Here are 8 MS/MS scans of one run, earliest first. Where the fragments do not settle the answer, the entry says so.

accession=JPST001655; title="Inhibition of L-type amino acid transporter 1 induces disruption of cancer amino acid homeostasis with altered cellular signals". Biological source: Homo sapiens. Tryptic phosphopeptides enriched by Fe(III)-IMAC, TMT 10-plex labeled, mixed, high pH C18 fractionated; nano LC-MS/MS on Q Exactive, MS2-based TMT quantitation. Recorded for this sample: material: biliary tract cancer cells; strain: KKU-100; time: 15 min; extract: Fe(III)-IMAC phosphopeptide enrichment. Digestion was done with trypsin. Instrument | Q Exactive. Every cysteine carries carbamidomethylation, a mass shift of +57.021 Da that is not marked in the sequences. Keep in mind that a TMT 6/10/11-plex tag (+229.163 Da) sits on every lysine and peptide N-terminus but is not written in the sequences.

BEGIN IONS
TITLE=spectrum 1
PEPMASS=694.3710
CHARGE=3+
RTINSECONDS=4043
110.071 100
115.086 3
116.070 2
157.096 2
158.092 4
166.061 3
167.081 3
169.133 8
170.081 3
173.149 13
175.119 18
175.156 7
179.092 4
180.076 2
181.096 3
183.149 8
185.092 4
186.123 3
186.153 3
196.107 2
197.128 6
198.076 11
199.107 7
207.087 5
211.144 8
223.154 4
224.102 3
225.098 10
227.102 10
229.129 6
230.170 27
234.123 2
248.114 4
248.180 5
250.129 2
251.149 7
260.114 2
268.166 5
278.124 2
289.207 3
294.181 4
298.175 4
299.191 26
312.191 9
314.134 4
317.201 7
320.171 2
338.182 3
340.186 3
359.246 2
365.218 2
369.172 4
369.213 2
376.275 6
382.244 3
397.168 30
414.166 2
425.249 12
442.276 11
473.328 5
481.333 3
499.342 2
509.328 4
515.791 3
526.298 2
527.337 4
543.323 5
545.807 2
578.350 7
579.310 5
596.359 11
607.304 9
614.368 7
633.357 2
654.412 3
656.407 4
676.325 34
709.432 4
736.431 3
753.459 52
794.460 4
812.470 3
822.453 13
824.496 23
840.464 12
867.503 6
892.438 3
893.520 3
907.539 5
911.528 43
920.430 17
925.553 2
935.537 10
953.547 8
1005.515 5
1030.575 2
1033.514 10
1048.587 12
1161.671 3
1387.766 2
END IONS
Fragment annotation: {"175.119": "y1", "442.276": "y4", "543.323": "y5", "656.407": "y6", "753.459": "y7", "824.496": "y8", "911.528": "y9", "1048.587": "y10", "1161.671": "y11", "1387.766": "y13", "397.168": "b1", "607.304": "b3", "920.430": "b6", "1033.514": "b7", "158.092": "y1-NH3", "229.129": "y2-NH3", "425.249": "y4-NH3", "526.298": "y5-NH3", "736.431": "y7-NH3", "893.520": "y9-H2O", "1030.575": "y10-H2O", "515.791": "y10-H2O++", "509.328": "b3-H3PO4", "596.359": "b4-H3PO4", "676.325": "b4-H2O", "822.453": "b6-H3PO4", "935.537": "b7-H3PO4", "369.172": "a1", "579.310": "a3", "892.438": "a6", "1005.515": "a7", "157.096": "internal-SP-CO", "167.081": "internal-SP-H2O", "169.133": "internal-PV-CO", "181.096": "internal-TP-H2O", "183.149": "internal-PI-CO", "185.092": "internal-SP", "197.128": "internal-PV", "199.107": "internal-TP", "207.087": "internal-HS-H2O", "211.144": "internal-PI", "223.154": "internal-LH-CO", "225.098": "internal-HS", "227.102": "internal-PE", "251.149": "internal-LH", "268.166": "internal-PVA", "294.181": "internal-PLT-H2O", "298.175": "internal-PIS", "312.191": "internal-PLT", "314.134": "internal-SPE", "320.171": "internal-LHS-H2O", "338.182": "internal-LHS", "340.186": "internal-PEL", "369.213": "internal-SAPL", "110.071": "imm(H)", "230.170": "cleaved tag"}
Top candidate: S[Phospho]PISPELHSAPLTPVAR (confidence 98%)
Modified residues: phosphorylation on S1; Calculated monoisotopic mass: 2080.0921 Da; Bond coverage: 12 of 16; Source protein: KAT8 regulatory NSL complex subunit 1 (KANSL1, Q7Z3B3)

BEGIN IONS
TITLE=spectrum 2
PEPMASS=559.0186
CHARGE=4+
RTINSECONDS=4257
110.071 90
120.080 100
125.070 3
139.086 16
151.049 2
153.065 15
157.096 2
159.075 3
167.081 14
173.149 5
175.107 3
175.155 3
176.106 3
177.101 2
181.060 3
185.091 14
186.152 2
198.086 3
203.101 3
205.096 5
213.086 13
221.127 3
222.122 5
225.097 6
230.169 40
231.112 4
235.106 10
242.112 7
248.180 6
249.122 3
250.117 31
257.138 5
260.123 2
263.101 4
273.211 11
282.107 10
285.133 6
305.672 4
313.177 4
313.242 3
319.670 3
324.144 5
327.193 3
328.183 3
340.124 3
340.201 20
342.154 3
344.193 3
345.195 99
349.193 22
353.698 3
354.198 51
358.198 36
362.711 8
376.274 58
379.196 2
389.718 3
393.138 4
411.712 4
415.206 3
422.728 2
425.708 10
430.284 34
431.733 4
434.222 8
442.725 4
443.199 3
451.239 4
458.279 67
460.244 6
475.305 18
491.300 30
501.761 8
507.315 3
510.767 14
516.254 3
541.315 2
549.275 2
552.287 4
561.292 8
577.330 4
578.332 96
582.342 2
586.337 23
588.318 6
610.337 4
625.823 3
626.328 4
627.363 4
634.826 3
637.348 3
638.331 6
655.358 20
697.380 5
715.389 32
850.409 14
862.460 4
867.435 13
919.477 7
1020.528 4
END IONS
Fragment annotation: {"376.274": "y1", "491.300": "y2", "578.332": "y3", "715.389": "y4", "358.198": "y4++", "862.460": "y5", "431.733": "y5++", "919.477": "y6", "460.244": "y6++", "1020.528": "y7", "510.767": "y7++", "561.292": "y8++", "634.826": "y9++", "345.195": "b1", "458.279": "b2", "586.337": "b3", "697.380": "y4-H2O", "349.193": "y4-H2O++", "422.728": "y5-H2O++", "451.239": "y6-H2O++", "501.761": "y7-H2O++", "552.287": "y8-H2O++", "625.823": "y9-H2O++", "655.358": "b4-H3PO4", "867.435": "b6-H3PO4", "430.284": "a2", "159.075": "internal-TG", "175.107": "internal-TT-CO", "177.101": "internal-GF-CO", "185.091": "internal-PD-CO", "203.101": "internal-TT", "205.096": "internal-GF", "213.086": "internal-PD", "221.127": "internal-FT-CO", "225.097": "internal-HS", "231.112": "internal-FT-H2O", "235.106": "internal-DF-CO", "242.112": "internal-TTG-H2O", "249.122": "internal-FT", "257.138": "internal-FH-CO", "260.123": "internal-TTG", "263.101": "internal-DF", "285.133": "internal-FH", "340.124": "internal-HSD", "342.154": "internal-GFH", "443.199": "internal-TGFH", "110.071": "imm(H)", "120.080": "imm(F)", "230.169": "cleaved tag", "626.328": "y9-H2O++ isotope"}
Top candidate: DLQS[Phospho]PDFTTGFHSDK (confidence 99%)
Modified residues: phosphorylation on S4; Calculated monoisotopic mass: 2232.0506 Da; Bond coverage: 12 of 14; Source protein: Inhibitor of Bruton tyrosine kinase (IBTK, Q9P2D0)

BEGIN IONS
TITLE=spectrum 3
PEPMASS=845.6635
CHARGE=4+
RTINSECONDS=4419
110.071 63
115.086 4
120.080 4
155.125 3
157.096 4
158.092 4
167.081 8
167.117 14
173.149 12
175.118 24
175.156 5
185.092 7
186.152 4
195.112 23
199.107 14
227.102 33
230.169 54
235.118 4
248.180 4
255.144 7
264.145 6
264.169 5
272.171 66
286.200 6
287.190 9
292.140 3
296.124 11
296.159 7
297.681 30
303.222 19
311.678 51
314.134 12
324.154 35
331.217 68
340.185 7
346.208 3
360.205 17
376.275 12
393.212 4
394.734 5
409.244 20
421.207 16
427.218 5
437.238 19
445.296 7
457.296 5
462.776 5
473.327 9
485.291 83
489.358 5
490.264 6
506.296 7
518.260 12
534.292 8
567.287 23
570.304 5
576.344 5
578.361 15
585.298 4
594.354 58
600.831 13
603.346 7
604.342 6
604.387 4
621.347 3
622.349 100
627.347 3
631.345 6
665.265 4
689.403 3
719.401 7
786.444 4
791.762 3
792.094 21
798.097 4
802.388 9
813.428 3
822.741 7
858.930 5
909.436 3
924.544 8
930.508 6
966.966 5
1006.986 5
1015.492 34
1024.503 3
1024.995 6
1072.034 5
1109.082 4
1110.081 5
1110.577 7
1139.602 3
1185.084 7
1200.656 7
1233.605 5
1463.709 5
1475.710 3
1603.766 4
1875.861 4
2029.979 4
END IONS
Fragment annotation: {"175.118": "y1", "272.171": "y2", "665.265": "y5", "331.217": "b1", "485.291": "b3", "622.349": "b4", "311.678": "b4++", "719.401": "b5", "360.205": "b5++", "1139.602": "b9", "570.304": "b9++", "158.092": "y1-NH3", "255.144": "y2-NH3", "567.287": "y5-H3PO4", "924.544": "y6-H3PO4", "462.776": "y6-H3PO4++", "1200.656": "y8-H3PO4", "600.831": "y8-H3PO4++", "1475.710": "y10-H3PO4", "1603.766": "y12-H3PO4", "802.388": "y12-H3PO4++", "858.930": "y13-H3PO4++", "966.966": "y15-H3PO4++", "2029.979": "y16-H3PO4", "1015.492": "y16-H3PO4++", "1072.034": "y17-H3PO4++", "1185.084": "y19-H3PO4++", "1233.605": "y20-H3PO4++", "604.342": "b4-H2O", "303.222": "a1", "457.296": "a3", "594.354": "a4", "157.096": "internal-PS-CO", "167.081": "internal-PS-H2O", "167.117": "internal-PP-CO", "185.092": "internal-PS", "195.112": "internal-PP", "199.107": "internal-PE-CO", "227.102": "internal-PE", "235.118": "internal-HP", "292.140": "internal-PGH", "296.124": "internal-PSE-H2O", "314.134": "internal-PSE", "324.154": "internal-PPE", "340.185": "internal-PEI", "421.207": "internal-PPPE", "427.218": "internal-EIPS", "437.238": "internal-PPEI", "518.260": "internal-PPPPE", "534.292": "internal-PPPEI", "631.345": "internal-PPPPEI", "110.071": "imm(H)", "120.080": "imm(F)", "230.169": "cleaved tag"}
Top candidate: TPGHPPPPEIPSELGACDFEKPES[Phospho]PR (confidence 99%)
Modified residues: phosphorylation on S24; Calculated monoisotopic mass: 3378.6361 Da; Bond coverage: 8 of 25; Source protein: Golgi-specific brefeldin A-resistance guanine nucleotide exchange factor 1 (GBF1, Q92538)

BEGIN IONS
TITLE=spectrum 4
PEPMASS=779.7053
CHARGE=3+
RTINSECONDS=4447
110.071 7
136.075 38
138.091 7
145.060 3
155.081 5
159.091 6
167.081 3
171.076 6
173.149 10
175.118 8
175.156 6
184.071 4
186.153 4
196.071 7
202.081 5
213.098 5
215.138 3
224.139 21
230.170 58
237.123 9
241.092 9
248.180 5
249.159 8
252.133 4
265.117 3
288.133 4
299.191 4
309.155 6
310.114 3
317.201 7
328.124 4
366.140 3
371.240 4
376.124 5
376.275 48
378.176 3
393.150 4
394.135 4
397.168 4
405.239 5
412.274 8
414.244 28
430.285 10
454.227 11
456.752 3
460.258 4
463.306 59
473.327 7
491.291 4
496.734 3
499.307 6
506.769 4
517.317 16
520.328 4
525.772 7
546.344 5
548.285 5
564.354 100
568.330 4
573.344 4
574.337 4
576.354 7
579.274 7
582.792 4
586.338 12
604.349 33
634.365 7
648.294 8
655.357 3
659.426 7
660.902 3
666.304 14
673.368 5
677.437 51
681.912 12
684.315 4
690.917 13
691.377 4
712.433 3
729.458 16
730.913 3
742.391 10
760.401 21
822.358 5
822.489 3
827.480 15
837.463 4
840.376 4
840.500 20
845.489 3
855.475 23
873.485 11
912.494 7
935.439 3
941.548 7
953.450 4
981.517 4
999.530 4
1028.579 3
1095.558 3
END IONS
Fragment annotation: {"376.275": "y1", "463.306": "y2", "564.354": "y3", "677.437": "y4", "840.500": "y5", "941.548": "y6", "1028.579": "y7", "317.201": "b1", "430.285": "b2", "517.317": "b3", "604.349": "b4", "691.377": "b5", "546.344": "y3-H2O", "659.426": "y4-H2O", "822.489": "y5-H2O", "412.274": "b2-H2O", "499.307": "b3-H2O", "586.338": "b4-H2O", "673.368": "b5-H2O", "760.401": "b6-H3PO4", "840.376": "b6-H2O", "873.485": "b7-H3PO4", "953.450": "b7-H2O", "576.354": "a4", "184.071": "internal-NS-H2O", "202.081": "internal-NS", "215.138": "internal-LT", "237.123": "internal-TY-CO", "265.117": "internal-TY", "136.075": "imm(Y)", "230.170": "cleaved tag"}
Top candidate: SLSSSS[Phospho]IGS[Phospho]NSTYLTSK (confidence 40%); SLSS[Phospho]SSIGS[Phospho]NSTYLTSK (confidence 25%); SLSSS[Phospho]SIGS[Phospho]NSTYLTSK (confidence 20%)
Source protein: Adhesion G-protein coupled receptor G6 (ADGRG6, Q86SQ4)

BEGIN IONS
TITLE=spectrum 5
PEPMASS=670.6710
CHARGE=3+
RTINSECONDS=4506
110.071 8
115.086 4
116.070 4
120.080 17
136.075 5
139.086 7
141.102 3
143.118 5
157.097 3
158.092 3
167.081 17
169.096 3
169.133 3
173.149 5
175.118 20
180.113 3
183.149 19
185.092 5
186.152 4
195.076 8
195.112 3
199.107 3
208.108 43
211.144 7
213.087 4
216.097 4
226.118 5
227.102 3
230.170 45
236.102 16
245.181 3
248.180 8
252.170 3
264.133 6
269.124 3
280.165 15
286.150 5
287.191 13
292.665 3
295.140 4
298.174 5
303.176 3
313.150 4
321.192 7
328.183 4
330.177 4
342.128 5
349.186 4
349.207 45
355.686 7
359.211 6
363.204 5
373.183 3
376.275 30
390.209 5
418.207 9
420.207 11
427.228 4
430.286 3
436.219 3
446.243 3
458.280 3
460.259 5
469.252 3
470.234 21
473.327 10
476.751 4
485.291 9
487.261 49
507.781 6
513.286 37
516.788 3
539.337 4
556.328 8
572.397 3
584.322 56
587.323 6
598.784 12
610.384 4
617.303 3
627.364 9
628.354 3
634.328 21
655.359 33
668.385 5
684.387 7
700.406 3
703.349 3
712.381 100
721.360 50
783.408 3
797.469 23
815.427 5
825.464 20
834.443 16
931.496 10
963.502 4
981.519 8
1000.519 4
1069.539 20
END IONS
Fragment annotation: {"175.118": "y1", "303.176": "y2", "390.209": "y3", "487.261": "y4", "634.328": "y5", "721.360": "y6", "834.443": "y7", "931.496": "y8", "287.191": "b1", "513.286": "b3", "584.322": "b4", "655.359": "b5", "712.381": "b6", "825.464": "b7", "158.092": "y1-NH3", "286.150": "y2-NH3", "373.183": "y3-NH3", "469.252": "y4-H2O", "470.234": "y4-NH3", "617.303": "y5-NH3", "703.349": "y6-H2O", "1000.519": "y9-H3PO4", "981.519": "b9-H3PO4", "485.291": "a3", "556.328": "a4", "627.364": "a5", "684.387": "a6", "797.469": "a7", "157.097": "internal-PS-CO", "167.081": "internal-PS-H2O", "183.149": "internal-PL-CO", "185.092": "internal-PS", "199.107": "internal-PE-CO", "211.144": "internal-PL", "216.097": "internal-SQ", "227.102": "internal-PE", "280.165": "internal-PLS-H2O", "295.140": "internal-PSQ-H2O", "298.174": "internal-PLS", "313.150": "internal-PSQ", "120.080": "imm(F)", "230.170": "cleaved tag"}
Top candidate: GPEAAGLSS[Phospho]PLSFPSQR (confidence 75%); GPEAAGLS[Phospho]SPLSFPSQR (confidence 25%)
Source protein: Histone-lysine N-methyltransferase, H3 lysine-79 specific (DOT1L, Q8TEK3)

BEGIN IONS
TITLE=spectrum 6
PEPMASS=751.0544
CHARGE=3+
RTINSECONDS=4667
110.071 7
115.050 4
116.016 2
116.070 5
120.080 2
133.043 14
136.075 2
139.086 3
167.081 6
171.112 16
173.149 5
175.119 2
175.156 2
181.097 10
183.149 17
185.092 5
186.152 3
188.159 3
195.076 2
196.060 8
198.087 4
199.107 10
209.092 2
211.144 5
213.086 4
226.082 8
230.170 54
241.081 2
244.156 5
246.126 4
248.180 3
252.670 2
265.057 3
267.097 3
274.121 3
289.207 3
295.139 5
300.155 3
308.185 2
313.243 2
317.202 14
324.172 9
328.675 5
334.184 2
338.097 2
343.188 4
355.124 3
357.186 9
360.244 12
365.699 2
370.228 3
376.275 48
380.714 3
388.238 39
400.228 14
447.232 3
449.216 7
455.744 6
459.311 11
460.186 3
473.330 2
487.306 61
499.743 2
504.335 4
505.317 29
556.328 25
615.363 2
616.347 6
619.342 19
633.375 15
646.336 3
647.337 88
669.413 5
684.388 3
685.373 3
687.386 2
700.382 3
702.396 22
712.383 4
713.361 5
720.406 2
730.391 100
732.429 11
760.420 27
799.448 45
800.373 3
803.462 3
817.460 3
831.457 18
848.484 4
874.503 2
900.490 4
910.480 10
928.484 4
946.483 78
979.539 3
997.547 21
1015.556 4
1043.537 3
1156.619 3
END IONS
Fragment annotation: {"376.275": "y1", "505.317": "y2", "633.375": "y3", "800.373": "y4", "449.216": "y5++", "499.743": "y6++", "317.202": "b1", "388.238": "b2", "487.306": "b3", "647.337": "b4", "760.420": "b5", "831.457": "b6", "946.483": "b7", "1043.537": "b8", "1156.619": "b9", "244.156": "y2-H2O++", "615.363": "y3-H2O", "616.347": "y3-NH3", "308.185": "y3-H2O++", "702.396": "y4-H3PO4", "799.448": "y5-H3PO4", "400.228": "y5-H3PO4++", "900.490": "y6-H3PO4", "997.547": "y7-H3PO4", "370.228": "b2-H2O", "289.207": "a1", "360.244": "a2", "459.311": "a3", "619.342": "a4", "732.429": "a5", "803.462": "a6", "171.112": "internal-AV", "181.097": "internal-PT-H2O", "183.149": "internal-PL-CO", "185.092": "internal-DP-CO", "199.107": "internal-PT", "211.144": "internal-PL", "213.086": "internal-DP", "246.126": "internal-CI-CO", "265.057": "internal-PS[Phospho]", "274.121": "internal-CI", "300.155": "internal-IAD", "460.186": "internal-CIAD", "133.043": "imm(C(cam))", "230.170": "cleaved tag"}
Top candidate: SAVCIADPLPTPS[Phospho]QEK (confidence 99%)
Modified residues: phosphorylation on S13; Calculated monoisotopic mass: 2250.1373 Da; Bond coverage: 15 of 15; Source protein: Ribonucleases P/MRP protein subunit POP1 (POP1, Q99575)

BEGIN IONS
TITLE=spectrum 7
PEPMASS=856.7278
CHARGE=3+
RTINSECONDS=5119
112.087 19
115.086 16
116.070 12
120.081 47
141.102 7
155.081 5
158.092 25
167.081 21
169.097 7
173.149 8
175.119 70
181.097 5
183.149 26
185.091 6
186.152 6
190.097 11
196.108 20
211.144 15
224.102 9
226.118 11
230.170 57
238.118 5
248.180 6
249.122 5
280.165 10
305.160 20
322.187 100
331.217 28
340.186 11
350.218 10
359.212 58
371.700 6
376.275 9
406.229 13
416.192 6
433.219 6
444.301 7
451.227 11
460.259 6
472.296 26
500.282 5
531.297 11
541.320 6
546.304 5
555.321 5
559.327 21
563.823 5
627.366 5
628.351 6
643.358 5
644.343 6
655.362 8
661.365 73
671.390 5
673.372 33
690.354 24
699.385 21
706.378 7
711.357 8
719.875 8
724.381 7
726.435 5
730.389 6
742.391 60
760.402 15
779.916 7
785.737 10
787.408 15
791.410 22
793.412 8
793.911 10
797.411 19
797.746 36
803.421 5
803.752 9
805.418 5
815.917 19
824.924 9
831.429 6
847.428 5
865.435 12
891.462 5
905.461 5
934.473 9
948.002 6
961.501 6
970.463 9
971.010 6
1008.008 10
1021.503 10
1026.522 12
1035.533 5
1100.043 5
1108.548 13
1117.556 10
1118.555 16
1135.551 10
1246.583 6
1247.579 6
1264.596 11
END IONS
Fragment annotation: {"175.119": "y1", "322.187": "y2", "451.227": "y3", "226.118": "y3++", "661.365": "y5", "359.212": "b1", "472.296": "b2", "559.327": "b3", "673.372": "b4", "158.092": "y1-NH3", "305.160": "y2-NH3", "433.219": "y3-H2O", "546.304": "y4-H2O", "643.358": "y5-H2O", "644.343": "y5-NH3", "730.389": "y6-H3PO4", "787.408": "y7-H3PO4", "934.473": "y8-H3PO4", "1021.503": "y9-H3PO4", "1135.551": "y10-H3PO4", "1264.596": "y11-H3PO4", "815.917": "y14-H3PO4++", "541.320": "b3-H2O", "655.362": "b4-H2O", "742.391": "b5-H3PO4", "719.875": "b11-H3PO4++", "793.412": "b12-H3PO4++", "331.217": "a1", "444.301": "a2", "183.149": "internal-PL-CO", "211.144": "internal-PL", "340.186": "internal-PLE", "112.087": "imm(R-NH3)", "120.081": "imm(F)", "230.170": "cleaved tag", "793.911": "b12-H3PO4++ isotope"}
Top candidate: ELSNS[Phospho]PLRENSFGS[Phospho]PLEFR (confidence 99%)
Modified residues: phosphorylation on S5 and phosphorylation on S14; Calculated monoisotopic mass: 2567.1661 Da; Bond coverage: 8 of 18; Source protein: Serine/arginine repetitive matrix protein 2 (SRRM2, Q9UQ35)

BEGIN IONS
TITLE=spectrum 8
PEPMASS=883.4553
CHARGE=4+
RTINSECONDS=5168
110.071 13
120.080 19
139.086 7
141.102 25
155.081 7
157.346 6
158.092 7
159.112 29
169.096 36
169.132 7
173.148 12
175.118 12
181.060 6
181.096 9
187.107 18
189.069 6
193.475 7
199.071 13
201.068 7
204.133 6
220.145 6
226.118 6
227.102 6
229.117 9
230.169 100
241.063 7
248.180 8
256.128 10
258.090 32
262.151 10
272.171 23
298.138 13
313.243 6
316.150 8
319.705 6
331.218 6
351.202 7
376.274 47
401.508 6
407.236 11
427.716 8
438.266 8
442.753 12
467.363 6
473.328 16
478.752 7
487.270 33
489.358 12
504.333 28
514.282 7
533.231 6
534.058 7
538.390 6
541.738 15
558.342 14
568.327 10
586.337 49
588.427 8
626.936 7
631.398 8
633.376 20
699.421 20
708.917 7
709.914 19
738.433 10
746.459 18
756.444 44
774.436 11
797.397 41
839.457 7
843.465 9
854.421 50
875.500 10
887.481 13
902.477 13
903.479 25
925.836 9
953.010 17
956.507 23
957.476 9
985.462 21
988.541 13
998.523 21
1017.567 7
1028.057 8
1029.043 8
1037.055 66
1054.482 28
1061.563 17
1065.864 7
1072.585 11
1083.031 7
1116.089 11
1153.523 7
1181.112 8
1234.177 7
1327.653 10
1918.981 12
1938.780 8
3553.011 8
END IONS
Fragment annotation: {"376.274": "y1", "504.333": "y2", "633.376": "y3", "746.459": "y4", "875.500": "y5", "1061.563": "y7", "709.914": "y8++", "774.436": "y9++", "903.479": "y11++", "953.010": "y12++", "1037.055": "y14++", "1116.089": "y16++", "331.218": "b1", "797.397": "b5", "854.421": "b6", "985.462": "b7", "1028.057": "y14-H2O++", "487.270": "b3-H3PO4", "586.337": "b4-H3PO4", "699.421": "b5-H3PO4", "756.444": "b6-H3PO4", "887.481": "b7-H3PO4", "1054.482": "b8-H2O", "141.102": "internal-AP-CO", "159.112": "internal-SV-CO", "169.096": "internal-AP", "187.107": "internal-SV", "189.069": "internal-GM", "229.117": "internal-VE", "256.128": "internal-SAP", "298.138": "internal-SVE-H2O", "316.150": "internal-SVE", "230.169": "cleaved tag"}
Top candidate: TSS[Phospho]VLGMSVESAPAVEEEKGEELEQK (confidence 55%); TS[Phospho]SVLGMSVESAPAVEEEKGEELEQK (confidence 35%)
Source protein: TP53-binding protein 1 (TP53BP1, Q12888)